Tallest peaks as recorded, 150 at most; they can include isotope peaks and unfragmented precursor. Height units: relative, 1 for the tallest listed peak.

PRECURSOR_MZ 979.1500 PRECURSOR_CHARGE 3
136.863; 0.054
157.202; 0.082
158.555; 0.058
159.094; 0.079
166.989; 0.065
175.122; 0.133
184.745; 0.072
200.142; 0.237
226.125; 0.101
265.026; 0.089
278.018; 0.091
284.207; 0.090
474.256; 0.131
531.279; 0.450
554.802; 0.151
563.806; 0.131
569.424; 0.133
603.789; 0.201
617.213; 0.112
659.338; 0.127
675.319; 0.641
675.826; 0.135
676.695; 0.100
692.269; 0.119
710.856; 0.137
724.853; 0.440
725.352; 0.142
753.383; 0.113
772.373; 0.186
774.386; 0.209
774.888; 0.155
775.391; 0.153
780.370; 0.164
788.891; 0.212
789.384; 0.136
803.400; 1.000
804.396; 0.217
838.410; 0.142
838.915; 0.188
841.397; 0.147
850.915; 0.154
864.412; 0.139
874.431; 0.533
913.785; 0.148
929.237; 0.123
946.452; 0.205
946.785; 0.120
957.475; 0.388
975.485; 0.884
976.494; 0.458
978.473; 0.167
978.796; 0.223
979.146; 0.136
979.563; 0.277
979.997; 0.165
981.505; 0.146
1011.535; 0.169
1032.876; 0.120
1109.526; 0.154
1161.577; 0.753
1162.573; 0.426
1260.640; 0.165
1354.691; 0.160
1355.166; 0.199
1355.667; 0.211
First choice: NLPQNTGLHDQETGAVVWTAGSQGPAMR
Conf.: 90%
Alternative assignments: none
Intensity explained: 45% | Backbone bonds with an ion: 10 of 27 | Species: Homo sapiens | Residues the ladder does not order: N1-T13, G14-A15, V17-W18, G21-S22, P25-M27
Fragment matches:
175.122 → y1
474.256 → y4
531.279 → y5
659.338 → y6
803.400 → y8
874.431 → y9
975.485 → y10
1260.640 → y12
724.853 → b13++
788.891 → b15++
838.410 → b16++
957.475 → y10-H2O
850.915 → y17-NH3++
780.370 → b15-NH3++
200.142 → a2
159.094 → imm W
725.352 → b13++ isotope
804.396 → y8 isotope
838.915 → b16++ isotope
976.494 → y10 isotope

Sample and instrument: Taxon: Homo sapiens. Peptides were generated by digestion with trypsin. Tandem mass spectra were obtained by HCD.